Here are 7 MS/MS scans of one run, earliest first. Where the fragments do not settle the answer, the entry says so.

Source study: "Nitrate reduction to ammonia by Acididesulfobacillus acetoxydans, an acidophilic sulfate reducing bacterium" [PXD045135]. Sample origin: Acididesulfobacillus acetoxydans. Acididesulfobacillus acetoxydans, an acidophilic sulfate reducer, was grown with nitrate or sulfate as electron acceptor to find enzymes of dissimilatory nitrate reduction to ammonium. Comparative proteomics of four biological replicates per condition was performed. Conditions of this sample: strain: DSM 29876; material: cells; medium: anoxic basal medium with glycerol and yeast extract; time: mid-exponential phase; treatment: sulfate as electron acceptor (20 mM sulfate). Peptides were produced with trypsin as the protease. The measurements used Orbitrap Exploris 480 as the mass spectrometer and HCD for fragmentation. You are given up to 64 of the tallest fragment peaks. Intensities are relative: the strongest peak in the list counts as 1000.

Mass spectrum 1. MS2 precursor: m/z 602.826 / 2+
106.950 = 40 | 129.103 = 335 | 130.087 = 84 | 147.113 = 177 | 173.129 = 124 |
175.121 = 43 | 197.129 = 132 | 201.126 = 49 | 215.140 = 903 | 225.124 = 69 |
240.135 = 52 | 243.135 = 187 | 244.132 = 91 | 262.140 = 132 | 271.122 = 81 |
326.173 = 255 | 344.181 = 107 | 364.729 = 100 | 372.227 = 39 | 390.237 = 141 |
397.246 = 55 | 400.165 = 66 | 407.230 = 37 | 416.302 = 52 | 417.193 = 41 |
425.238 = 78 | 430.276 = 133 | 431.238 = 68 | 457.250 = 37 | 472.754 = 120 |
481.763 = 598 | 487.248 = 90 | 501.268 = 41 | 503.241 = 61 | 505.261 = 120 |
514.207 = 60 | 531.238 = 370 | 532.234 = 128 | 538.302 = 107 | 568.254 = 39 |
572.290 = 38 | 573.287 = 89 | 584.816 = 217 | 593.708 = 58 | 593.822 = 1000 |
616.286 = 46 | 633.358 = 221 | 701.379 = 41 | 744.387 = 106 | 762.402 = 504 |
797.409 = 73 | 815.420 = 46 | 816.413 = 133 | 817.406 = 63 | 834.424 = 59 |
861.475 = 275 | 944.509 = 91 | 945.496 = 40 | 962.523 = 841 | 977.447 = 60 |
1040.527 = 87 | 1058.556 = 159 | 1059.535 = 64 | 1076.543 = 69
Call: EITVEKDKDK (confidence 99%)
Protein match: Preprotein translocase, YajC subunit (DEACI_2351, A0A8S0WP49) | Observed mass: 1203.637 Da
Assigned peaks:
147.113 y(1)+
262.140 y(2)+
390.237 y(3)+
505.261 y(4)+
633.358 y(5)+
762.402 y(6)+
861.475 y(7)+
431.238 y(7)++
962.523 y(8)+
481.763 y(8)++
538.302 y(9)++
243.135 b(2)+
344.181 b(3)+
572.290 b(5)+
815.420 b(7)+
1058.556 b(9)+
129.103 y(1)-H2O+
130.087 y(1)-NH3+
244.132 y(2)-H2O+
372.227 y(3)-H2O+
487.248 y(4)-H2O+
744.387 y(6)-H2O+
944.509 y(8)-H2O+
945.496 y(8)-NH3+
472.754 y(8)-H2O++
225.124 b(2)-H2O+
326.173 b(3)-H2O+
425.238 b(4)-H2O+
797.409 b(7)-H2O+
1040.527 b(9)-H2O+
215.140 a(2)+
593.822 parent-H2O++
173.129 int TV-CO
201.126 int TV
501.268 int EKDK

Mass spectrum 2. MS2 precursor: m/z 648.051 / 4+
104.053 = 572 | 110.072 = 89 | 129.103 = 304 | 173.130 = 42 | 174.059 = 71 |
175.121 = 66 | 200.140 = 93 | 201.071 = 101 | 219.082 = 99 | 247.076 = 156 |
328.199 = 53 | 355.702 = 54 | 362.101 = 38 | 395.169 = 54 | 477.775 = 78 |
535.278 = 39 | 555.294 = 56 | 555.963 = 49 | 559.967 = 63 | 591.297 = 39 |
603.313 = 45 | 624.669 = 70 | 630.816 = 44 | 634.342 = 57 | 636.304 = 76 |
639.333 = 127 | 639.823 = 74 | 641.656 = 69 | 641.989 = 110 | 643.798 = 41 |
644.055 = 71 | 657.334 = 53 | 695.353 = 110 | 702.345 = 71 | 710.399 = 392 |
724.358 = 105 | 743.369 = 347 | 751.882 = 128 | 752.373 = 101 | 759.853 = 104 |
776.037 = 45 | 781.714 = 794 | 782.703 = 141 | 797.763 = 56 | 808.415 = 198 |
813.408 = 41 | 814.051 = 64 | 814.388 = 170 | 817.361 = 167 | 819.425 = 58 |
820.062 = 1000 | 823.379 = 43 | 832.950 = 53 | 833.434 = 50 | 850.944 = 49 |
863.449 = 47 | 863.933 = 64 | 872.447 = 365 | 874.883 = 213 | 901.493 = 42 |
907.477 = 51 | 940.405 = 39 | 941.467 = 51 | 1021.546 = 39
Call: MDDGSNYEGRGTERPVDPSHLTR (confidence 90%)
Protein match: G5 domain protein (DEACI_0788, A0A8S0VYA3) | Observed mass: 2588.175 Da
Assigned peaks:
175.121 y(1)+
710.399 y(6)+
355.702 y(6)++
1021.546 y(9)+
559.967 y(15)+++
657.334 y(17)+++
695.353 y(18)+++
724.358 y(19)+++
743.369 y(20)+++
781.714 y(21)+++
820.062 y(22)+++
247.076 b(2)+
362.101 b(3)+
940.405 b(17)++
907.477 y(8)-NH3+
219.082 a(2)+
643.798 parent-NH3++++
104.053 immonium M
110.072 immonium H

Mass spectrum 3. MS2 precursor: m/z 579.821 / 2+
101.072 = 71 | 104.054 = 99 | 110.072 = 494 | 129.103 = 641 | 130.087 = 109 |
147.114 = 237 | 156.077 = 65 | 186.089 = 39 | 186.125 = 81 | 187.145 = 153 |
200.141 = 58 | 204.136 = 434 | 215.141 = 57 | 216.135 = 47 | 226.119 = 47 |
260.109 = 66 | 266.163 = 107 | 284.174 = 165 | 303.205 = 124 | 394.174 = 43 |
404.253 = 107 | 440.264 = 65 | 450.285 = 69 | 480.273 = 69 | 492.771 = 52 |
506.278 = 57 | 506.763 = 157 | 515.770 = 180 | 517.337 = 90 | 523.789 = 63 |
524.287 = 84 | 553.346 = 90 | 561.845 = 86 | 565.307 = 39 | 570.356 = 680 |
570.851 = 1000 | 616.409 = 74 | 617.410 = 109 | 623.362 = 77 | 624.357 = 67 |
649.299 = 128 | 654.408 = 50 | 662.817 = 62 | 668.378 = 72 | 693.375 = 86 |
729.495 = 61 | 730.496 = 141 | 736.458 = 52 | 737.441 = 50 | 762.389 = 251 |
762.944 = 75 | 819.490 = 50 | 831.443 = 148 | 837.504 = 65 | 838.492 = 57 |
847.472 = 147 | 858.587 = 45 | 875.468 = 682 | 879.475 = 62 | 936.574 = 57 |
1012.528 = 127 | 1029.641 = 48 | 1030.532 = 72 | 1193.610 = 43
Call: SRFEEILHK (confidence 98%)
Protein match: Aldolase-type TIM barrel (DEACI_4105, A0A8S0WIE4) | Observed mass: 1157.627 Da
Assigned peaks:
147.114 y(1)+
284.174 y(2)+
649.299 b(5)+
762.389 b(6)+
875.468 b(7)+
1012.528 b(8)+
506.763 b(8)++
129.103 y(1)-H2O+
130.087 y(1)-NH3+
266.163 y(2)-H2O+
847.472 a(7)+
110.072 immonium H
Likely interfering peptide: QGNKLVLTVGK/2 at m/z 578.86, with b(2)+ 186.089, y(2)+ 204.136, y(3)+ 303.205, y(4)+ 404.253, y(5)+ 517.337, y(6)+ 616.409, y(7)+ 729.495

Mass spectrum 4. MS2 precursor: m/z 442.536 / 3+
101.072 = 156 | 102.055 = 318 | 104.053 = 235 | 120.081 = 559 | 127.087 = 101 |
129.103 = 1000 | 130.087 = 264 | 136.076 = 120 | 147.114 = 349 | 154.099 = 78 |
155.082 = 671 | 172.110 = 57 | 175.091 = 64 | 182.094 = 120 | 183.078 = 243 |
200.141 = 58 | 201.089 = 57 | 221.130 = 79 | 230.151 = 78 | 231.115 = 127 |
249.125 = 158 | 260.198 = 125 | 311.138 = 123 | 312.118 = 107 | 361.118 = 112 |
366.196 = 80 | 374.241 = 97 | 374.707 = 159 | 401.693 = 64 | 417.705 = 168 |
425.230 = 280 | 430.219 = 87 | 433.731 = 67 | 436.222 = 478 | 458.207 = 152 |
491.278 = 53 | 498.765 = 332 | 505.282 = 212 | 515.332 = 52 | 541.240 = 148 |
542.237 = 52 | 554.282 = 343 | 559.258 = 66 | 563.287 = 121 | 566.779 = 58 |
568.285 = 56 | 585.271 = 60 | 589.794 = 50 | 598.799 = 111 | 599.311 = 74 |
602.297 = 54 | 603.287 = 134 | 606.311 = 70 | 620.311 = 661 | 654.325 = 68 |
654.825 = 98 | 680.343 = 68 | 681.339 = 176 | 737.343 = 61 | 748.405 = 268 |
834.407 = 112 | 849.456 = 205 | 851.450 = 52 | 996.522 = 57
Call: MQMTPMDMRGK (confidence 90%)
Protein match: DivIVA family (DEACI_0171, A0A8S0X6X7) | Observed mass: 1324.586 Da
Assigned peaks:
147.114 y(1)+
491.278 y(4)+
606.311 y(5)+
737.343 y(6)+
834.407 y(7)+
417.705 y(7)++
129.103 y(1)-H2O+
130.087 y(1)-NH3+
172.110 y(3)-NH3++
101.072 immonium Q
104.053 immonium M
Likely interfering peptide: QAEFTKDMNLK/3 at m/z 442.23, with y(2)+ 260.198, y(3)+ 374.241, y(4)+ 505.282, y(5)+ 620.311, y(6)+ 748.405, y(7)+ 849.456, y(8)+ 996.522

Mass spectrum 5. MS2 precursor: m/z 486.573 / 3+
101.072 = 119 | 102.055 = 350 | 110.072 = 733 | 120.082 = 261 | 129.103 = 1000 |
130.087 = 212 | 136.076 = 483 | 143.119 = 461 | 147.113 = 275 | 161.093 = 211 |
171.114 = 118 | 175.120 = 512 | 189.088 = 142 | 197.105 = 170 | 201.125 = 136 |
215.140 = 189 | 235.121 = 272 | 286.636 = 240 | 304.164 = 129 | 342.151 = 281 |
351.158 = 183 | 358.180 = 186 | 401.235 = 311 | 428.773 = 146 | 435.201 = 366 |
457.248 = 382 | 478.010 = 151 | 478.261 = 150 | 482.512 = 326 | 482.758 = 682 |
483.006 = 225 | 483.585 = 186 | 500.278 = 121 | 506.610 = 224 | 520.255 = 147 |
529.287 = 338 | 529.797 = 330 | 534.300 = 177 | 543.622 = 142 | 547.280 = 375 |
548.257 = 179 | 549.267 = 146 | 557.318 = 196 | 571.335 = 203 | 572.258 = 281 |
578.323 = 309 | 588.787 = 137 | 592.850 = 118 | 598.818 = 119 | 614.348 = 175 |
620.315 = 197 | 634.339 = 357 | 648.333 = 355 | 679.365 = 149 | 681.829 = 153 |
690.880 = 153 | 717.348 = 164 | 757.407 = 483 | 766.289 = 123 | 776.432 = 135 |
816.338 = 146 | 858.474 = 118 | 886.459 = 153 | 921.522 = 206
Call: GRPFALDEHMER (confidence 99%)
Protein match: D-alanine aminotransferase (DEACI_1381, A0A8S0VWN3) | Observed mass: 1456.697 Da
Assigned peaks:
175.120 y(1)+
304.164 y(2)+
435.201 y(3)+
572.258 y(4)+
286.636 y(4)++
351.158 y(5)++
816.338 y(6)+
529.287 b(5)+
757.407 b(7)+
886.459 b(8)+
342.151 y(5)-H2O++
197.105 b(2)-NH3+
401.235 int RPF
102.055 immonium E
110.072 immonium H
120.082 immonium F

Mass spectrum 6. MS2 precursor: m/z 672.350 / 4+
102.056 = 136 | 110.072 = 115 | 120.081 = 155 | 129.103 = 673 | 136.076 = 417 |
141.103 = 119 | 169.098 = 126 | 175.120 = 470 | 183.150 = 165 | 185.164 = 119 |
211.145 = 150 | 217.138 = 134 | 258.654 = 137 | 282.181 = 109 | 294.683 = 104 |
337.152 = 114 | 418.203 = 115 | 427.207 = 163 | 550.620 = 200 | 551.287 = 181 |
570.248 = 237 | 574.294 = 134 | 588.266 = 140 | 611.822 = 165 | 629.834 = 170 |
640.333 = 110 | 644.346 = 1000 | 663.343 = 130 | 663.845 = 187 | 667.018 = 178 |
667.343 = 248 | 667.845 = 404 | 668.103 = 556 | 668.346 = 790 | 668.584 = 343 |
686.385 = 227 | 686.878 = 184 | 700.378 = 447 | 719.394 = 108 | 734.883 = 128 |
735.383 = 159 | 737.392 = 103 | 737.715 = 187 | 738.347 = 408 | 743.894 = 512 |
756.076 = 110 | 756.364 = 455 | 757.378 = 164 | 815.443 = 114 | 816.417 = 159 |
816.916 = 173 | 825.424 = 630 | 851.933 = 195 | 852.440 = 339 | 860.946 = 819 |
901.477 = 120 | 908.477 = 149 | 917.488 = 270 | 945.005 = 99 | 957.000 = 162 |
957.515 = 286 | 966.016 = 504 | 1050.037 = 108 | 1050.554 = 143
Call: ENKSEPAPLAYDLTELQRDANRR (confidence 90%)
Protein match: DNA topoisomerase 3 (topB, A0A8S0VX17) | Observed mass: 2685.371 Da
Assigned peaks:
175.120 y(1)+
258.654 y(4)++
629.834 y(10)++
686.385 y(11)++
743.894 y(12)++
825.424 y(13)++
550.620 y(13)+++
860.946 y(14)++
574.294 y(14)+++
917.488 y(15)++
966.016 y(16)++
644.346 y(16)+++
700.378 y(18)+++
588.266 b(5)+
756.364 b(7)+
427.207 b(8)++
734.883 y(12)-H2O++
735.383 y(12)-NH3++
816.417 y(13)-H2O++
816.916 y(13)-NH3++
851.933 y(14)-H2O++
852.440 y(14)-NH3++
908.477 y(15)-H2O++
957.000 y(16)-H2O++
957.515 y(16)-NH3++
570.248 b(5)-H2O+
738.347 b(7)-H2O+
418.203 b(8)-H2O++
102.056 a(1)+
667.845 parent-H2O++++
668.103 parent-NH3++++
141.103 int PA-CO
169.098 int PA
183.150 int PL-CO
211.145 int PL
282.181 int APL
136.076 immonium Y

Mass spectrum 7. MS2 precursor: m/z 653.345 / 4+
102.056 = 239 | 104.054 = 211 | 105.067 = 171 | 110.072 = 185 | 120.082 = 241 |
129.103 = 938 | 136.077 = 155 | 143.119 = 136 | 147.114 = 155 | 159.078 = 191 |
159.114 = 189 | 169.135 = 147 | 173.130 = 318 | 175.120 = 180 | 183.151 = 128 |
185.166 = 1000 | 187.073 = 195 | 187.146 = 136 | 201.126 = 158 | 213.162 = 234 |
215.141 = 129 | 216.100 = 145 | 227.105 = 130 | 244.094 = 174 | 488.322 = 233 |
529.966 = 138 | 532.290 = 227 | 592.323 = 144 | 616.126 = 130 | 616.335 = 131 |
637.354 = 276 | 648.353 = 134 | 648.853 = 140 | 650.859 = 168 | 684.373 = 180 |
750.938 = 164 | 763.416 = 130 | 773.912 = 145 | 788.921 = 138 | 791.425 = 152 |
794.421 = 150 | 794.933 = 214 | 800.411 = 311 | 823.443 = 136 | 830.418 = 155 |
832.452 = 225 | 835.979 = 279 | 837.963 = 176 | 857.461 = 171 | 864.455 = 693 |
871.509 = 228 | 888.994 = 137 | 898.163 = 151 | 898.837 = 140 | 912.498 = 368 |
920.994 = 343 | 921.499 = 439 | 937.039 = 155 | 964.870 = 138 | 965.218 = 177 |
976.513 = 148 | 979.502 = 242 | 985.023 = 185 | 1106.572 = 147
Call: LVGEGGEQLGIMQVRDALHLAM(+15.99)EK (confidence 75%); LVGEGGEQLGIM(+15.99)QVRDALHLAMEK (confidence 15%)
Protein match: Translation initiation factor IF-3 (infC, A0A8S0XAJ7) | Observed mass: 2609.351 Da
Assigned peaks, assuming the first:
147.114 y(1)+
857.461 y(7)+
864.455 y(15)++
920.994 y(16)++
985.023 y(17)++
1106.572 y(20)++
213.162 b(2)+
129.103 y(1)-H2O+
832.452 y(15)-CH4SO++
888.994 y(16)-CH4SO++
976.513 y(17)-NH3++
185.166 a(2)+
244.094 int GEG
102.056 immonium E
104.054 immonium M
110.072 immonium H
921.499 y(16)++ isotope